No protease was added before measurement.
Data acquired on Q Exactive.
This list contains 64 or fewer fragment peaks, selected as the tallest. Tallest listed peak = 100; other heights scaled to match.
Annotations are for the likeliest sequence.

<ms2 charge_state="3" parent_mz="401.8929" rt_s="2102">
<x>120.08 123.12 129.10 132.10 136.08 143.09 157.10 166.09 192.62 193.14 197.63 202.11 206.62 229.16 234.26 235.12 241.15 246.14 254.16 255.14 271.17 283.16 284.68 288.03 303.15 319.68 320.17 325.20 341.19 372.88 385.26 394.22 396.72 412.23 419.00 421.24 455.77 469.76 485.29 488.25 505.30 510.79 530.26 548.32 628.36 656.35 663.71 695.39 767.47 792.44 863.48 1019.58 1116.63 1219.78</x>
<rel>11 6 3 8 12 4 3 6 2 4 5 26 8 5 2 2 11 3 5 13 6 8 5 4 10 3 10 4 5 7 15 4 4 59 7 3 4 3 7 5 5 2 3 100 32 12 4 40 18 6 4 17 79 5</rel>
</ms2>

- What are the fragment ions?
  m/z 132.10: y1
m/z 229.16: y2
m/z 385.26: y3
m/z 548.32: y4
m/z 695.39: y5
m/z 792.44: y6
m/z 396.72: y6++
m/z 863.48: y7
m/z 1019.58: y8
m/z 1116.63: y9
m/z 372.88: y9+++
m/z 341.19: b3
m/z 412.23: b4
m/z 206.62: b4++
m/z 255.14: b5++
m/z 656.35: b6
m/z 394.22: b4-H2O
m/z 246.14: b5-H2O++
m/z 319.68: b6-H2O++
m/z 157.10: a2
m/z 628.36: a6
m/z 254.16: PR internal
m/z 320.17: YR internal
m/z 325.20: PRA internal
m/z 120.08: imm F
m/z 136.08: imm Y

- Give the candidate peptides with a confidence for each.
  SPRAPFYRPL
Certainty: confident
Runners-up: none